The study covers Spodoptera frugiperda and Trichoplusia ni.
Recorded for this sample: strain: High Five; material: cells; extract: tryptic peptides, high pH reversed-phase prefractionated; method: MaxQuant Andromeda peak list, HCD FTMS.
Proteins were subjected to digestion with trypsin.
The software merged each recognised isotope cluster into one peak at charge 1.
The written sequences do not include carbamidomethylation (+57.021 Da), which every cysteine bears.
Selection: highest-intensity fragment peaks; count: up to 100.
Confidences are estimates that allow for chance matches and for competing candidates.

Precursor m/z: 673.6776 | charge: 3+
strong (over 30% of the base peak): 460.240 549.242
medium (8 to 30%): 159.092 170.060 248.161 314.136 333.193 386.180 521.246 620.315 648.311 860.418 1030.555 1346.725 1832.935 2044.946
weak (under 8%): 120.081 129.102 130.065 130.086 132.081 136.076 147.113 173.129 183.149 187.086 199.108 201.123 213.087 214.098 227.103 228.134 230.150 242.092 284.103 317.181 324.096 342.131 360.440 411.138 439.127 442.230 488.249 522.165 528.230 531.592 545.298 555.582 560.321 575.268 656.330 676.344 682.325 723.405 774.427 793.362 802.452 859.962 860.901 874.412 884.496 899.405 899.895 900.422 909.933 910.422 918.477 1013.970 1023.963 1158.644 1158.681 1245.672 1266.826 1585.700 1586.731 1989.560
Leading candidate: WNGDTVTSKLDELNLWK
Probability: 99%
Mods: none | Monoisotopic mass: 2018.0109 Da | Error: +0.0 ppm | Explained intensity: 26% | Bonds covered: 11 of 16 | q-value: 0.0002 | Observed mass: 2018.011 Da
Assigned peaks: 159.09 imm W; 1832.94 y_16; 1030.56 y_8; 1346.73 y_11; 333.19 y_2; 129.10 y_1-H2O; 284.10 b_2-NH3; 147.11 y_1; 1245.67 y_10; 859.96 y_15^2+; 723.41 y_12^2+; 560.32 y_4; 1158.64 y_9; 802.45 y_6; 130.09 y_1-NH3; 317.18 internal TSK